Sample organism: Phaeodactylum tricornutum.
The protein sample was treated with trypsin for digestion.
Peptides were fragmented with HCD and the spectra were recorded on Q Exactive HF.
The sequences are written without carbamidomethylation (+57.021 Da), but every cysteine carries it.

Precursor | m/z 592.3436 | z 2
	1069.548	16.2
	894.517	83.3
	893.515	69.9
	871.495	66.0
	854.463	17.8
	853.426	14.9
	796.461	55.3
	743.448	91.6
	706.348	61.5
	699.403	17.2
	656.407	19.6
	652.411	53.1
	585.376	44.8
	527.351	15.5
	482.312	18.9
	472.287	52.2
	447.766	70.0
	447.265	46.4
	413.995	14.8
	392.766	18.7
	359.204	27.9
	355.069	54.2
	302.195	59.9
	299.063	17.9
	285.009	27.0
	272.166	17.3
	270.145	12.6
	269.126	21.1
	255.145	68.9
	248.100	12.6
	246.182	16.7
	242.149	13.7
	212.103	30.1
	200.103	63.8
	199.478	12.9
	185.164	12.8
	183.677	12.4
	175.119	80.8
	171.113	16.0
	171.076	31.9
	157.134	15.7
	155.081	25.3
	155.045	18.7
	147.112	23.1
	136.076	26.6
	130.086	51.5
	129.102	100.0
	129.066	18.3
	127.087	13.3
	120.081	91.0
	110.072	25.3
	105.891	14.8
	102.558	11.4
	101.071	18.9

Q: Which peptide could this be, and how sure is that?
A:
  GAALQSAILSPR - 0.99

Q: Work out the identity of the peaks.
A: 101.071 a2+, 129.066 b2+, 175.119 y1+, 200.103 b3+, 255.145 y2-NH3+, 359.204 y3+, 472.287 y4+, 585.376 y5+, 656.407 y6+, 743.448 y7+, 871.495 y8+

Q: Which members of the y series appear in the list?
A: y1, y3, y4, y5, y6, y7 and y8.

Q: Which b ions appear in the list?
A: b2 and b3.

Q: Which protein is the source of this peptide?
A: Uncharacterized protein (PTTT1_LOCUS51304, A0A8J9SX56), residues 12 to 23; the same sequence is also encoded elsewhere (other genes: 2).

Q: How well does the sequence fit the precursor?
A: The calculated m/z equals 592.3433; accordingly, the error equals +0.5 ppm.